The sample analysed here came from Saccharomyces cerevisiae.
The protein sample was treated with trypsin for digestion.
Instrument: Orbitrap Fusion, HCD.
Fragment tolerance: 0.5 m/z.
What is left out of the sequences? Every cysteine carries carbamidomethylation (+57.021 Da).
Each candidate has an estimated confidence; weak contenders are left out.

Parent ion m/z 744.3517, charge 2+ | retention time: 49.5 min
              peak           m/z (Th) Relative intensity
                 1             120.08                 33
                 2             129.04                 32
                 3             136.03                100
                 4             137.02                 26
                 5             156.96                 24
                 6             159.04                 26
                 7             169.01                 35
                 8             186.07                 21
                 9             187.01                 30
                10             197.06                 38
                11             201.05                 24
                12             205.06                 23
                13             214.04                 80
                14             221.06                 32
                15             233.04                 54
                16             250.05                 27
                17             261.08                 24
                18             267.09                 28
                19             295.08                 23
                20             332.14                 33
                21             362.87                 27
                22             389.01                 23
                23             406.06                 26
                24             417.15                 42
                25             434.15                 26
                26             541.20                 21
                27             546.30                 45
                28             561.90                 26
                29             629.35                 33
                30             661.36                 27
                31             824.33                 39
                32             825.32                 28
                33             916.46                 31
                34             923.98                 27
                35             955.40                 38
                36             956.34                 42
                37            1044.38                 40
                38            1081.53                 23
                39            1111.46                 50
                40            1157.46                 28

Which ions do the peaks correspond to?
Y immonium = 136.03, a2 = 186.07, b2-NH3 = 197.06, b2 = 214.04, y2-NH3 = 267.09, b4-NH3 = 417.15, b4 = 434.15, y4 = 546.30, y5 = 661.36, y6 = 824.33, y7 = 955.40, y9 = 1111.46

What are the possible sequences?
- VNYGVMYDYVEK[+8.0142] [0.99]

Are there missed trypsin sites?
There are none.